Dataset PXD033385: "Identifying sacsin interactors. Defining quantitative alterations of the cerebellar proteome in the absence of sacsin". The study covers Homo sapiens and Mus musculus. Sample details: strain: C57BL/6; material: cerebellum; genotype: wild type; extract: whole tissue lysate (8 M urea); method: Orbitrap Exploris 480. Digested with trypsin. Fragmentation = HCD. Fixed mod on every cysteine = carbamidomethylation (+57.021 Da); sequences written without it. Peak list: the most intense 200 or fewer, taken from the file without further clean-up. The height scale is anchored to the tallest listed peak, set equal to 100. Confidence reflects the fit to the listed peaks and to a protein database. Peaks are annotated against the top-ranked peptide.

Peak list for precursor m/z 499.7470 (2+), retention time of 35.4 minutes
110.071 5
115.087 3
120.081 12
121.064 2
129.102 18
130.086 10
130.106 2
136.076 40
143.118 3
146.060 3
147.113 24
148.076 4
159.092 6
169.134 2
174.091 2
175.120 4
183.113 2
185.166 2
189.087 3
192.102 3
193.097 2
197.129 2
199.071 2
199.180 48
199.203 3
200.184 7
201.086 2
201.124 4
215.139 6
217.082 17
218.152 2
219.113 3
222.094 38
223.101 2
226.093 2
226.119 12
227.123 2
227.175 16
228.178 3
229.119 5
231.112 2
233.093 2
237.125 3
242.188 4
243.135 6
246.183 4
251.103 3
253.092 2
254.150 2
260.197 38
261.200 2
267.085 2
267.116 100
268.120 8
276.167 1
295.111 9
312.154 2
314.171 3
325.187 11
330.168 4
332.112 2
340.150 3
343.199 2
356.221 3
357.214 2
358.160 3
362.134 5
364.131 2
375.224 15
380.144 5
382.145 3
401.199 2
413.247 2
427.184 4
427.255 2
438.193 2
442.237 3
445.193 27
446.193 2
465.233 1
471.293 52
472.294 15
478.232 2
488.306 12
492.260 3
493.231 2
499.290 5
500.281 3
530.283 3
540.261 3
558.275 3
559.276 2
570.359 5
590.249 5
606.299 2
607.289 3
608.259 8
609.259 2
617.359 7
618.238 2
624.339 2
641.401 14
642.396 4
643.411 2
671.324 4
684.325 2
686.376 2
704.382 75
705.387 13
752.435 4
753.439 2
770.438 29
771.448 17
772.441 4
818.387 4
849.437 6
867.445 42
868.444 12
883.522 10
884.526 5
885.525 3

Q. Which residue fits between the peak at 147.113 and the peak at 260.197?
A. The gap amounts to 113.084; the matching residue is leucine or isoleucine (L/I) at residue mass 113.084.

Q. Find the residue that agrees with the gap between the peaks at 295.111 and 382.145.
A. The separation is 87.034, consistent with serine (S) at residue mass 87.032.

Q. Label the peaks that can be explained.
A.
147.113,y1 +K
260.197,y2 +I
375.224,y3 +D
488.306,y4 +I
704.382,y6 +SE
867.445,y7 +Y
295.111,b2 +MY
382.145,b3 +S
129.102,y1-18
130.086,y1-17
242.188,y2-18
357.214,y3-18
686.376,y6-18
849.437,y7-18
364.131,b3-18
267.116,a2
189.087,int SE-28
199.071,int SE-18
201.124,int ID-28
215.139,int EI-28
217.082,int SE
229.119,int ID
233.093,int YS-18
243.135,int EI
251.103,int YS
312.154,int SEI-18
330.168,int SEI
340.150,int EID-18
358.160,int EID
362.134,int YSE-18
380.144,int YSE
445.193,int SEID
493.231,int YSEI
136.076,Y immonium
130.106,y1-18 isotope
261.200,y2 isotope
268.120,a2 isotope
446.193,int SEID isotope
705.387,y6 isotope
868.444,y7 isotope

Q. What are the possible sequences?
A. MYSEIDIK
Probability correct: 99%
Likely co-fragmented peptide: ILEAVPQVK (2+, m/z 498.81): b2 227.175, y2 246.183, b3 356.221, b4 427.255, y4 471.293, y5 570.359, y6 641.401, y7 770.438, y8 883.522